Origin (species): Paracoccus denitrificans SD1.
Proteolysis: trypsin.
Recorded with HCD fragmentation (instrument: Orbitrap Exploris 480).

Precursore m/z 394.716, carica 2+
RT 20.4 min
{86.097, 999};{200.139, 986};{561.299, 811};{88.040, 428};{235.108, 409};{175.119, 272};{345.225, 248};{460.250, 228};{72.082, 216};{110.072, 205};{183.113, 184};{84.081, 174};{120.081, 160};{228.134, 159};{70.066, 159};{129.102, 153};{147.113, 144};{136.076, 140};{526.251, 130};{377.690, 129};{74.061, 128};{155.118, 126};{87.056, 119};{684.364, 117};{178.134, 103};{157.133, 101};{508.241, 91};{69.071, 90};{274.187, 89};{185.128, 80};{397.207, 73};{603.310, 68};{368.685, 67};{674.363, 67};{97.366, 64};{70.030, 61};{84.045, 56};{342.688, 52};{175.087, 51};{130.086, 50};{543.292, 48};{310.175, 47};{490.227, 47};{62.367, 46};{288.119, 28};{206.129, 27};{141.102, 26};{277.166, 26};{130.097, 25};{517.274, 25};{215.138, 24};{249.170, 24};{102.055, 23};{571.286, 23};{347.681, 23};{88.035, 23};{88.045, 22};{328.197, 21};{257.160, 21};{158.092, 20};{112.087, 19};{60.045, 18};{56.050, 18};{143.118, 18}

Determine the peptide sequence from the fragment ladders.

Converting the precursor at m/z 394.716 (2+) to neutral mass gives 787.417 Da.

With water plus a proton (19.018) as the starting point, the y ladder from the C-terminus reads:
y1 175.119: +156.101 = R
y2 274.187: +99.068 = V
y3 345.225: +71.038 = A
y4 460.250: +115.025 = D
y5 561.299: +101.049 = T
End of the y ladder to MH+: 227.13 = a mass that would fit A + R, or L/I + N, or Q + V

Putting the steps together: <227.13>TDAVR. This is not a full sequence.

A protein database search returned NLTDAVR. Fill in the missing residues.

- NL: calculated 227.127, observed 227.13
Whole peptide: calculated 787.419 Da, measured 787.417.

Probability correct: 0.99
Fragment assignments:
imm V	72.082
imm T	74.061
imm L/I	86.097
a1	87.056
imm D	88.040
imm R-17	112.087
y1-17	158.092
y1	175.119
a2	200.139
LT internal	215.138
b2	228.134
y2-17	257.160
y2	274.187
TDA internal	288.119
y3-17	328.197
y3	345.225
y4	460.250
y5-18	543.292
y5	561.299